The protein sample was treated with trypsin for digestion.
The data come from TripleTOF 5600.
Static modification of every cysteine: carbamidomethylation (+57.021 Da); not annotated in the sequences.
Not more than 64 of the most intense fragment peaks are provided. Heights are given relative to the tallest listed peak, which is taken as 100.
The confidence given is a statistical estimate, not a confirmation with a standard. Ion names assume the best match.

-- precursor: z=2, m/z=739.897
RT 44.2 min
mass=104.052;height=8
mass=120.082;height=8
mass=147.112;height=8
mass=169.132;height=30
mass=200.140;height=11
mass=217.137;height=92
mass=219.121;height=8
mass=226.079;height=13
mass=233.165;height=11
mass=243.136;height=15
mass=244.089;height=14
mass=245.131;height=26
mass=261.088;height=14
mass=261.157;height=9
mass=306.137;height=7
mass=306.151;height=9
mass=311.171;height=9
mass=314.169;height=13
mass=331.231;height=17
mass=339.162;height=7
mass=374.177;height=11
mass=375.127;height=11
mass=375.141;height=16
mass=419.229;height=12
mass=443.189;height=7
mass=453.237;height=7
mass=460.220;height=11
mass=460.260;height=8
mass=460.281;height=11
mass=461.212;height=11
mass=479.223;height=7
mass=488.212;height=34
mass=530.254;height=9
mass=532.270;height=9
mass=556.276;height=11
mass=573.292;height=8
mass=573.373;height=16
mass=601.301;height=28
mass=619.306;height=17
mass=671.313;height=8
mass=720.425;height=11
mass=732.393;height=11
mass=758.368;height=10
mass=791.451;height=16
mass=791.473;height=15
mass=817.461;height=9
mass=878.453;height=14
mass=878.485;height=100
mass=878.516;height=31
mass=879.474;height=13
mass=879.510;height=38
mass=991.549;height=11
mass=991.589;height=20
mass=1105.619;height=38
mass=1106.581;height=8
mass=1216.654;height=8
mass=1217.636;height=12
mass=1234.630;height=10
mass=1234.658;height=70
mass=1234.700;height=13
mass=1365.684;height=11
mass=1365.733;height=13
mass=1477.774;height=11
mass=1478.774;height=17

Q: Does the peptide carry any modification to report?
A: Nope.

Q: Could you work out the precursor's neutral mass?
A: 1477.779 Da; that is (m/z − 1.00728) times 2.

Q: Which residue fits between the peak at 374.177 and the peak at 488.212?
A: With a residue mass of 114.043, asparagine (N) matches the gap of 114.035.

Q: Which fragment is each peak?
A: {"147.112": "y1 +K", "331.231": "y3 +AI", "460.281": "y4 +E", "720.425": "y6 +FL", "791.473": "y7 +A", "878.485": "y8 +S", "991.589": "y9 +I", "1105.619": "y10 +N", "1234.658": "y11 +E", "1365.684": "y12 +M", "245.131": "b2 +IM", "374.177": "b3 +E", "488.212": "b4 +N", "601.301": "b5 +I", "1216.654": "y11-18", "1217.636": "y11-17", "671.313": "b6-17", "217.137": "a2", "460.220": "a4", "233.165": "FL-28 internal", "261.088": "ME internal", "261.157": "FL internal", "314.169": "LEA internal", "419.229": "ISAF internal", "104.052": "Imm-M", "120.082": "Imm-F"}

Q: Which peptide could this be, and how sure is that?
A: IMENISAFLEAIK, 0.99

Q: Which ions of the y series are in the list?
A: y1, y3, y4, y6, y7, y8, y9, y10, y11 and y12.

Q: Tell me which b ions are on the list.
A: b2, b3, b4 and b5.

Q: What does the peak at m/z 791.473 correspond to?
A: The peak at m/z 791.473 belongs to y7, i.e. the last 7 residues (AFLEAIK), charge 1+.